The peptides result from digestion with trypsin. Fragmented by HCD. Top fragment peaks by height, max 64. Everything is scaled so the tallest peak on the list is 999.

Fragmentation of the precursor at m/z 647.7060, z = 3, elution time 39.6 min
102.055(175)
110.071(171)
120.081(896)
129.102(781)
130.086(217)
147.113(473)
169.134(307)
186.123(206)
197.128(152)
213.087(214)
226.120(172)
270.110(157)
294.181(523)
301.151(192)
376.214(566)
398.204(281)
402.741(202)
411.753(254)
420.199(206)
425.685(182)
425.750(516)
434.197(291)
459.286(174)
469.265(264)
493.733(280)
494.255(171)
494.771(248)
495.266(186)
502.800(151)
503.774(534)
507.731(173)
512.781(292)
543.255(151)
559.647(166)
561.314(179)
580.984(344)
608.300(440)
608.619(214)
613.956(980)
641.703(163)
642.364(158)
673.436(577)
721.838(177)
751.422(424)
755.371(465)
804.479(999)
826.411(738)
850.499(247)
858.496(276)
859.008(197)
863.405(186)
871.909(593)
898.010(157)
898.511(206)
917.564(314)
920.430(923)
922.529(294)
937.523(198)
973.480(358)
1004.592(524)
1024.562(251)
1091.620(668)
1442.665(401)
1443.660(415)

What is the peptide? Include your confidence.
PQGRVVNVSSIMSVRALK
Estimated confidence: confident, 99%

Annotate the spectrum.
804.479,y7
129.102,y1-H2O
1091.620,y10
673.436,y6
376.214,b7++
503.774,b10-H2O++
1004.592,y9
425.750,b8++
147.113,y1
751.422,b7
917.564,y8
922.529,y17++
512.781,b10++
858.496,y16++
469.265,b9++
1024.562,b10
850.499,b8
130.086,y1-NH3
898.511,b17++ 13C
402.741,y7++
937.523,b9
301.151,NVS internal
459.286,y8++
226.120,b2
641.703,parent-H2O+++
898.010,b17++
502.800,y9++

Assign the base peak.
m/z: 804.479 | Ion: y7 | Description: the last 7 residues (MSVRALK), charge 1+

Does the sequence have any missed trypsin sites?
The enzyme failed to cut after R4 and R15, giving a count of 2.

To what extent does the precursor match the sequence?
That is an error of -1.4 ppm, since the calculated m/z is 647.7069.

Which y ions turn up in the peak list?
y1, y6, y7, y8, y9, y10, y16 and y17.